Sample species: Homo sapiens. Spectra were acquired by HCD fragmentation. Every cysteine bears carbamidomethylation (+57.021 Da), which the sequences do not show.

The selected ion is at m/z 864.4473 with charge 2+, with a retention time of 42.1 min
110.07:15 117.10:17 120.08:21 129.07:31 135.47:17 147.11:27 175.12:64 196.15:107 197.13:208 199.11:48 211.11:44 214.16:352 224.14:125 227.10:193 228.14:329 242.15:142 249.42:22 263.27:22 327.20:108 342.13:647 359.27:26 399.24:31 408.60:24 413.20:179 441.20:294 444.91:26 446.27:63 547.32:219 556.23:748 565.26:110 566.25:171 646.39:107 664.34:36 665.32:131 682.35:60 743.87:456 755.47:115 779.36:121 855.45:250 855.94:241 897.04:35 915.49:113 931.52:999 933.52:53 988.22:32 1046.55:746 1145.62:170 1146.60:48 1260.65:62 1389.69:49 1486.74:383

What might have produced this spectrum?
* QLPEDVDPTSVTSALR (0.99)

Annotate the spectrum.
y1 +R (175.12), y4 +SAL (446.27), y5 +T (547.32), y6 +V (646.39), y9 +PTS (931.52), y10 +D (1046.55), y11 +V (1145.62), y12 +D (1260.65), y13 +E (1389.69), y14 +P (1486.74), y14^2 (743.87), b2 +QL (242.15), b6 (682.35), b2-H2O (224.14), b5-H2O (565.26), b5-NH3 (566.25), b6-NH3 (665.32), b7-H2O (779.36), a2 (214.16), p-H2O^2 (855.45), p-NH3^2 (855.94), internal-PT (199.11), internal-PE (227.10), internal-PED (342.13), internal-VDPT (413.20), internal-PEDV (441.20), internal-PEDVD (556.23)

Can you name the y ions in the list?
y1, y4, y5, y6, y9, y10, y11, y12, y13 and y14.

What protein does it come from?
Heat shock protein beta-7 (HSPB7, Q9UBY9), residues 127 to 142.

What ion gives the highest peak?
The ion y9 gives the peak at m/z 931.52; it corresponds to the last 9 residues (PTSVTSALR), charge 1+.